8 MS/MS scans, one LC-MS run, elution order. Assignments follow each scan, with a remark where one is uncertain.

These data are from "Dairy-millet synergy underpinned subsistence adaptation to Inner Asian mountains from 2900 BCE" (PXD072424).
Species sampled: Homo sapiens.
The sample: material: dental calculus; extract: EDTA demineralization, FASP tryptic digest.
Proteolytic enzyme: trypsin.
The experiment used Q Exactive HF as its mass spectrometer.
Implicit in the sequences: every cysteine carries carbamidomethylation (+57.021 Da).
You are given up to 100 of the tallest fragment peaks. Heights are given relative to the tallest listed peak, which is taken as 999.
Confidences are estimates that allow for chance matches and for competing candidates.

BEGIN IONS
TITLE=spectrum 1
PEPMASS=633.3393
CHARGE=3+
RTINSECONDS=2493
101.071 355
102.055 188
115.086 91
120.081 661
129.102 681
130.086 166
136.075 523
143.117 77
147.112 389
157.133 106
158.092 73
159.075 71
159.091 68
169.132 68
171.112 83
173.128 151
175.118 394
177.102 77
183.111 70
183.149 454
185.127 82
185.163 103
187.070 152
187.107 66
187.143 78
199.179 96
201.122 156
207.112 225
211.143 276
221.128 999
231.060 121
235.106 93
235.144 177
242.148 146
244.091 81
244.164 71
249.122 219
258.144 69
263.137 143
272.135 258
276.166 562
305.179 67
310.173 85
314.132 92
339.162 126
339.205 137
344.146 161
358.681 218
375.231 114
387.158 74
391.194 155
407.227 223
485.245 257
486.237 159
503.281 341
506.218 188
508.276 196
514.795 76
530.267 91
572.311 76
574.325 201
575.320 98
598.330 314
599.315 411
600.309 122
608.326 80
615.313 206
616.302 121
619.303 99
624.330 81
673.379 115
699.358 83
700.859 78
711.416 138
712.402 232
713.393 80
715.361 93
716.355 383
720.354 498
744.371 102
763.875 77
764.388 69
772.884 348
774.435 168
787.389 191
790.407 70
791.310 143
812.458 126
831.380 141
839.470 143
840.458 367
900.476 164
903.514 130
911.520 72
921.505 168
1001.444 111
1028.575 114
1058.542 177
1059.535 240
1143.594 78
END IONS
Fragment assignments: 147.112 [y1+ +K], 310.173 [y2+ +Y], 407.227 [y3+ +P], 508.276 [y4+ +T], 720.354 [y6+ +PD], 1058.542 [y9+ +PLQ], 272.135 [b2+ +RN[Deamidated]], 387.158 [b3+ +N[Deamidated]], 486.237 [b4+ +V], 599.315 [b5+ +I], 712.402 [b6+ +L], 840.458 [b7+ +Q], 129.102 [y1-H2O+], 130.086 [y1-NH3+], 831.380 [y7-NH3+], 235.106 [b4-NH3++], 812.458 [a7+], 314.132 [internal PDT], 101.071 [immonium Q], 136.075 [immonium Y]
Sequence: RN[Deamidated]N[Deamidated]VILQPLQPDTPYK
Conf.: weak, 60%
Runners-up: RN[Deamidated]NVILQPLQ[Deamidated]PDTPYK, very weak, 25%; RN[Deamidated]NVILQ[Deamidated]PLQPDTPYK, very weak, 5%
The peaks do not settle the modification site.

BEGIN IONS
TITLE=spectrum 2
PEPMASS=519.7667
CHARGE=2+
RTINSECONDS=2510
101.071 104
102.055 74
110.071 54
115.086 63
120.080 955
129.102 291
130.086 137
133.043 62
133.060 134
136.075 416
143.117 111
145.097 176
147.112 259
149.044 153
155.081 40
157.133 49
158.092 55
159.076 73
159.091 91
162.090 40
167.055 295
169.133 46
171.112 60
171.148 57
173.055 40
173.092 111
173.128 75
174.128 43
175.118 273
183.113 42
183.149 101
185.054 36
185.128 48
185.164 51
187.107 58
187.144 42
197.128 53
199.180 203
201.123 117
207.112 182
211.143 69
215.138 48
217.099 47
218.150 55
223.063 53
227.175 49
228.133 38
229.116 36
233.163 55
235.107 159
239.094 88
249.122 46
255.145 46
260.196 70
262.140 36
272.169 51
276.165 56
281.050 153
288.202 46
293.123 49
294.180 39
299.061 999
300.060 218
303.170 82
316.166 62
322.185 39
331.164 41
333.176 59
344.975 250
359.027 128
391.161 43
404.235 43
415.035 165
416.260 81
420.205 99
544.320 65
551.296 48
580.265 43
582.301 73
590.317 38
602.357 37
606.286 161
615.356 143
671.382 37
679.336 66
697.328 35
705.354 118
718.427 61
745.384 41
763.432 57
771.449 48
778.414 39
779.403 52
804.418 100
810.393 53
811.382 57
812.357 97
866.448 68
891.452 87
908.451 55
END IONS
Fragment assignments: 147.112 [y1+ +K], 218.150 [y2+ +A], 551.296 [y4+ +FW], 866.448 [y7+ +TDV], 173.092 [b2+ +TA], 129.102 [y1-H2O+], 130.086 [y1-NH3+], 201.123 [y2-NH3+], 155.081 [b2-H2O+], 145.097 [a2+], 120.080 [immonium F], 159.091 [immonium W]
Sequence: TATDVFWAK
Conf.: moderate, 70%
Runners-up: anything else, very weak, 30%

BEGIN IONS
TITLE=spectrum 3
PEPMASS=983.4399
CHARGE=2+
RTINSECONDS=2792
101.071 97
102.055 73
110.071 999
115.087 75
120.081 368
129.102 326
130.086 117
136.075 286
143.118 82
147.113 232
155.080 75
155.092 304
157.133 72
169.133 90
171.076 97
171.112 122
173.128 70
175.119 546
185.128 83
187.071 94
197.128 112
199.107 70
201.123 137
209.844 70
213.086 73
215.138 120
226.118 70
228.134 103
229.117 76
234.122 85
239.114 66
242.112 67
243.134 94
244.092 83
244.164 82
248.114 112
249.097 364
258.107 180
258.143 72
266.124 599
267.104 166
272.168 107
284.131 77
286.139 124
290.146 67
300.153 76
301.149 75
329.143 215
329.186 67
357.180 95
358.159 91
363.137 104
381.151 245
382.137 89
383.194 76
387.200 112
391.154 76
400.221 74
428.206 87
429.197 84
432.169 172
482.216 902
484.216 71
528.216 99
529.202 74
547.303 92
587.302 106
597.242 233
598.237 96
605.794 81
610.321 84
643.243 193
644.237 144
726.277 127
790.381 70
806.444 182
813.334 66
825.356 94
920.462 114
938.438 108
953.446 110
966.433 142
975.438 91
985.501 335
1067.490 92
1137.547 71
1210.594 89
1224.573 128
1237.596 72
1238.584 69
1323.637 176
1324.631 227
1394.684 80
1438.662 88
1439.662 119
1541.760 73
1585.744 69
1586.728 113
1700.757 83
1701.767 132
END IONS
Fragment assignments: 175.119 [y1+ +R], 482.216 [y3+ +FC], 597.242 [y4+ +N[Deamidated]], 726.277 [y5+ +E], 825.356 [y6+ +V], 938.438 [y7+ +L], 1323.637 [y11+], 1438.662 [y12+ +N[Deamidated]], 1585.744 [y13+ +F], 1700.757 [y14+ +D], 266.124 [b2+ +HQ], 381.151 [b3+ +D], 528.216 [b4+ +F], 643.243 [b5+ +N[Deamidated]], 248.114 [b2-H2O+], 249.097 [b2-NH3+], 363.137 [b3-H2O+], 258.143 [internal SAV], 101.071 [immonium Q], 102.055 [immonium E], 110.071 [immonium H], 120.081 [immonium F], 1324.631 [y11+ isotope], 1439.662 [y12+ isotope], 1701.767 [y14+ isotope]
Sequence: HQDFN[Deamidated]SAVQLVEN[Deamidated]FCR
Conf.: weak, 60%
Runners-up: HQDFNSAVQ[Deamidated]LVEN[Deamidated]FCR, weak, 40%
The peaks do not settle the modification site.

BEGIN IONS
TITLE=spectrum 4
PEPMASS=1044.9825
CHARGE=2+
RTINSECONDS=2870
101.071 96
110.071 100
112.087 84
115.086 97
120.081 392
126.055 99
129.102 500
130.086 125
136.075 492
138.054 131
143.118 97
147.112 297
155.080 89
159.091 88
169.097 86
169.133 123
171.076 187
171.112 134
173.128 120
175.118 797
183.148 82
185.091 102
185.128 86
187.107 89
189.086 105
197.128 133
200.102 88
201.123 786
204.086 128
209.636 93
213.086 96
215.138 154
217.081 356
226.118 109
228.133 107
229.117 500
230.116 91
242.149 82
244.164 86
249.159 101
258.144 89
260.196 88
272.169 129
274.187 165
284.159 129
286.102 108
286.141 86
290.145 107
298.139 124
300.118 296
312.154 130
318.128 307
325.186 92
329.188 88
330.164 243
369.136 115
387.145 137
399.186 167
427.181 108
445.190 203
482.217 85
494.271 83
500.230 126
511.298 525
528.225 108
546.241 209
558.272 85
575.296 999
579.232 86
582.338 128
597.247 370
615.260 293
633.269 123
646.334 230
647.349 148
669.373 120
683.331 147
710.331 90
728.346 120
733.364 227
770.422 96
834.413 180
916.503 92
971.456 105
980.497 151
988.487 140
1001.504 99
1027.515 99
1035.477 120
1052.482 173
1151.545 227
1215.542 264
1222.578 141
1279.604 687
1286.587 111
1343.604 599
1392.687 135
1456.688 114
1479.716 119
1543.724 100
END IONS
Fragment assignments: 175.118 [y1+ +R], 274.187 [y2+ +V], 575.296 [y5+ +P[Oxidation]GM], 646.334 [y6+ +A], 733.364 [y7+ +S], 834.413 [y8+ +T], 1052.482 [y9+ +W[Dioxidation]], 1215.542 [y10+ +Y], 1286.587 [y11+ +A], 1343.604 [y12+ +G], 1456.688 [y13+ +I], 1543.724 [y14+ +S], 229.117 [b2+ +DI], 330.164 [b3+ +T], 445.190 [b4+ +D], 546.241 [b5+ +T], 633.269 [b6+ +S], 558.272 [y5-NH3+], 312.154 [b3-H2O+], 427.181 [b4-H2O+], 528.225 [b5-H2O+], 615.260 [b6-H2O+], 728.346 [b7-H2O+], 201.123 [a2+], 143.118 [internal IG-CO], 171.076 [internal P[Oxidation]G], 171.112 [internal IG], 185.091 [internal AP[Oxidation]], 189.086 [internal TS], 197.128 [internal IT-H2O], 215.138 [internal IT], 217.081 [internal TD], 242.149 [internal IGA], 258.144 [internal SIG], 300.118 [internal TDT-H2O], 318.128 [internal TDT], 112.087 [immonium R-NH3], 136.075 [immonium Y], 159.091 [immonium W]
Sequence: DITDTSIGAYW[Dioxidation]TSAP[Oxidation]GMVR
Conf.: moderate, 80%
Runners-up: DITDTSIGAYW[Dioxidation]TSAPGM[Oxidation]VR, very weak, 10%
The peaks do not settle the modification site.

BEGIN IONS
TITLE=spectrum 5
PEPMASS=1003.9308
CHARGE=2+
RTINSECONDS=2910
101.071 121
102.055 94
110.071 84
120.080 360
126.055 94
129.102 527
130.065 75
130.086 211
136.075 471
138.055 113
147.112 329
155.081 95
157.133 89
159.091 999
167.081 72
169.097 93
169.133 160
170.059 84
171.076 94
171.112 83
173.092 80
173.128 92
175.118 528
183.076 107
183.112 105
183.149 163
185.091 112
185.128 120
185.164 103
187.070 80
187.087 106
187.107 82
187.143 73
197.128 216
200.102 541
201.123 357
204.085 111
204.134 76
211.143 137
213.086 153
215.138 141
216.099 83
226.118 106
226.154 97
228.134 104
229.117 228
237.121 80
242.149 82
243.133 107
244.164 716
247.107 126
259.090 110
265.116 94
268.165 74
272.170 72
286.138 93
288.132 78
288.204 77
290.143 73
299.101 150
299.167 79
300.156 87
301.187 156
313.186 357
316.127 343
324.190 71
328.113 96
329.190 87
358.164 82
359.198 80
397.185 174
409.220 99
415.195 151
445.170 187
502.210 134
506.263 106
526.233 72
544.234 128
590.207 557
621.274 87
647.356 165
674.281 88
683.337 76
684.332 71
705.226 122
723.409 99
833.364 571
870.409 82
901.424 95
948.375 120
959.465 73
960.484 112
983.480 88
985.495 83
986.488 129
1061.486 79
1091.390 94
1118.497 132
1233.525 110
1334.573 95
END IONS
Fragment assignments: 147.112 [y1+ +K], 244.164 [y2+ +P], 359.198 [y3+ +D], 506.263 [y4+ +F], 833.364 [y7+ +PN[Deamidated]D], 1061.486 [y9+ +LD], 1118.497 [y10+ +G], 1233.525 [y11+ +D], 1334.573 [y12+ +T], 229.117 [b2+ +EV], 415.195 [b3+ +W], 544.234 [b4+ +E], 129.102 [y1-H2O+], 130.086 [y1-NH3+], 226.154 [y2-H2O+], 397.185 [b3-H2O+], 526.233 [b4-H2O+], 102.055 [a1+], 201.123 [a2+], 286.138 [internal DGL], 328.113 [internal DPN[Deamidated]], 445.170 [internal WEE], 590.207 [internal PN[Deamidated]DFD], 120.080 [immonium F], 159.091 [immonium W]
Sequence: EVWEETDGLDPN[Deamidated]DFDPK
Conf.: strong, 95%
Runners-up: nothing close
Precursor error: +2.1 ppm

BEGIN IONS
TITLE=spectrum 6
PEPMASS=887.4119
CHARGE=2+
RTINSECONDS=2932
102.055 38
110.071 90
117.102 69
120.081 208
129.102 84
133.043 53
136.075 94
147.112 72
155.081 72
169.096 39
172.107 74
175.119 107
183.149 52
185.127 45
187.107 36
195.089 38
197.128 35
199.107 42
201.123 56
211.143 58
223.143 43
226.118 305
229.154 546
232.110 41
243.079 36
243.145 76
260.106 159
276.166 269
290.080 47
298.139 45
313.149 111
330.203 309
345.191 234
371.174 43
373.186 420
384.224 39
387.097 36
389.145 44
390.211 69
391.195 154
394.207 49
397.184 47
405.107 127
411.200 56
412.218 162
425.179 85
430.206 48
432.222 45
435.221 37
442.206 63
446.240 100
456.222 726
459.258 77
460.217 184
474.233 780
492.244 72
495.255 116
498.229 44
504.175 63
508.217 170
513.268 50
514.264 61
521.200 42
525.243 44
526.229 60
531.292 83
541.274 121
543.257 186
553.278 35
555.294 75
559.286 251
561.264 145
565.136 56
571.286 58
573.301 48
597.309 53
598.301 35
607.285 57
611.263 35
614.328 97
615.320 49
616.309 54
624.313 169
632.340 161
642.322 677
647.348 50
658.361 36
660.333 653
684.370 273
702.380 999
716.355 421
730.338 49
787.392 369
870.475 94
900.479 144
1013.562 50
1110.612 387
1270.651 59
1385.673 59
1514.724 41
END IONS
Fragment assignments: 175.119 [y1+ +R], 276.166 [y2+ +T], 391.195 [y3+ +D], 716.355 [y6+ +PLN[Deamidated]], 787.392 [y7+ +A], 900.479 [y8+ +L], 1013.562 [y9+ +L], 1110.612 [y10+ +P], 1270.651 [y11+ +C], 1385.673 [y12+ +D], 1514.724 [y13+ +Q[Deamidated]], 260.106 [b2+ +VC], 389.145 [b3+ +Q[Deamidated]], 504.175 [b4+ +D], 373.186 [y3-H2O+], 232.110 [a2+], 371.174 [internal CPL], 405.107 [internal CQ[Deamidated]D], 565.136 [internal CQ[Deamidated]DC], 133.043 [immonium C(cam)]
Sequence: VCQ[Deamidated]DCPLLAPLN[Deamidated]DTR
Conf.: very strong, 99%
Runners-up: nothing close
Precursor error: +1.1 ppm

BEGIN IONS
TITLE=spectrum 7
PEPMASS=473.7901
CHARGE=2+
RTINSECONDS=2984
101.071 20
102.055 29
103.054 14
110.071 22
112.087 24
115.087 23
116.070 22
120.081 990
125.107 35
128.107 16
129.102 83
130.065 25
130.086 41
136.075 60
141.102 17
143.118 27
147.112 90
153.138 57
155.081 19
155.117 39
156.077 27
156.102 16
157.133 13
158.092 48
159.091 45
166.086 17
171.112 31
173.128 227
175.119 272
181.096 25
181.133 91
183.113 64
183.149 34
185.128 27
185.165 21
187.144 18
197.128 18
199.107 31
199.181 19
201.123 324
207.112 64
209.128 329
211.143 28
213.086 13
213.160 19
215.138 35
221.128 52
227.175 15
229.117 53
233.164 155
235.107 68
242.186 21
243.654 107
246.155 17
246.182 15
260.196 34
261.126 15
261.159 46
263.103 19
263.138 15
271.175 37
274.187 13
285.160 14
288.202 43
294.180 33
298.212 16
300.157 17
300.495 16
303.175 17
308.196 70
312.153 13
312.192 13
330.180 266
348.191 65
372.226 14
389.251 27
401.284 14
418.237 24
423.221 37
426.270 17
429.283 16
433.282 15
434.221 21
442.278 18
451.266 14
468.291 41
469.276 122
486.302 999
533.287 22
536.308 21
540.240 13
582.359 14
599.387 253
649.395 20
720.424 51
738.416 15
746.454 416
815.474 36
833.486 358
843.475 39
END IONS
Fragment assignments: 175.119 [y1+ +R], 288.202 [y2+ +L], 389.251 [y3+ +T], 486.302 [y4+ +P], 243.654 [y4++], 599.387 [y5+ +L], 746.454 [y6+ +F], 833.486 [y7+ +S], 201.123 [b2+ +LS], 348.191 [b3+ +F], 158.092 [y1-NH3+], 271.175 [y2-NH3+], 372.226 [y3-NH3+], 468.291 [y4-H2O+], 469.276 [y4-NH3+], 582.359 [y5-NH3+], 815.474 [y7-H2O+], 183.113 [b2-H2O+], 330.180 [b3-H2O+], 173.128 [a2+], 171.112 [internal PT-CO], 181.096 [internal PT-H2O], 183.149 [internal LP-CO], 187.144 [internal TL-CO], 197.128 [internal TL-H2O], 199.107 [internal PT], 207.112 [internal SF-CO], 211.143 [internal LP], 215.138 [internal TL], 233.164 [internal FL-CO], 235.107 [internal SF], 261.159 [internal FL], 294.180 [internal LPT-H2O], 312.192 [internal LPT], 112.087 [immonium R-NH3], 120.081 [immonium F]
Sequence: LSFLPTLR
Conf.: very strong, 99%
Runners-up: nothing close
Precursor error: +0.9 ppm; Termini: one end was not made by the enzyme

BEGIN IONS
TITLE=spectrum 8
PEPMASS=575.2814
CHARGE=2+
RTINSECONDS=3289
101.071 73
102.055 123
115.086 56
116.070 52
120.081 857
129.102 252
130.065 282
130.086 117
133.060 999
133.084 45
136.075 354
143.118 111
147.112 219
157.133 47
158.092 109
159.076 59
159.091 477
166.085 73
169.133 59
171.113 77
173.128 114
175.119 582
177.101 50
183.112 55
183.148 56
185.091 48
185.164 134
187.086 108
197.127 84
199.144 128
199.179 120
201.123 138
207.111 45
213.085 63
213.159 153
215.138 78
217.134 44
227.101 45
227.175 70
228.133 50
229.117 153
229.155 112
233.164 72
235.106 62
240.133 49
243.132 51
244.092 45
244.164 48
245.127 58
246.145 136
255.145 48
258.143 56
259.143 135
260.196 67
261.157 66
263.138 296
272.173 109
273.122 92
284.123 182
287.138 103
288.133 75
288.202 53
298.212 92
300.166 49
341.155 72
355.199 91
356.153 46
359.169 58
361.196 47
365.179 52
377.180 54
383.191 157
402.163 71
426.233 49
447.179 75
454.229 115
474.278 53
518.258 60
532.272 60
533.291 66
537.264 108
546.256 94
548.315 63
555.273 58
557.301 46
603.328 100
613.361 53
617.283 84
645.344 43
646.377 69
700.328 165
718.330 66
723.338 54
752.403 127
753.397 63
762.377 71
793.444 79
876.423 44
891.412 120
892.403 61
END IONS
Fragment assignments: 133.060 [y1+ +N], 246.145 [y2+ +L], 447.179 [b4+], 546.256 [b5+ +V], 617.283 [b6+ +A], 718.330 [b7+ +T], 228.133 [y2-H2O+], 229.117 [y2-NH3+], 700.328 [b7-H2O+], 518.258 [a5+], 284.123 [internal PDA], 341.155 [internal ATW-H2O], 359.169 [internal ATW], 383.191 [internal PDAV], 454.229 [internal PDAVA], 555.273 [internal PDAVAT], 136.075 [immonium Y], 159.091 [immonium W]
Sequence: YPDAVATWLN
Conf.: very strong, 99%
Runners-up: nothing close
Precursor error: -1.7 ppm; Termini: one end was not made by the enzyme